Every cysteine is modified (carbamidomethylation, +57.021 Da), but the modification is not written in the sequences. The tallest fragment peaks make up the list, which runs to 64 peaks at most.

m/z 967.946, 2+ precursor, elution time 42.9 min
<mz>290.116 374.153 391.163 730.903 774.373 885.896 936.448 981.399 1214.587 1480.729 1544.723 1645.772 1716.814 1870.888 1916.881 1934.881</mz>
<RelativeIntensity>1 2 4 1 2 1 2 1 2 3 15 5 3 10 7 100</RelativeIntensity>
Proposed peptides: {"SMATPYAEEYKEQLM(ox)K": 0.60}
Observed mass: 1933.877 Da
Identified fragments: 290.116 b3, 391.163 b4, 1480.729 y12-CH4SO, 1544.723 y12, 1645.772 y13, 1716.814 y14, 1934.881 precursor

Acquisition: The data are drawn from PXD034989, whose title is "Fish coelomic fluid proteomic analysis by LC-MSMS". Protease: trypsin. Spectrometer: timsTOF Pro.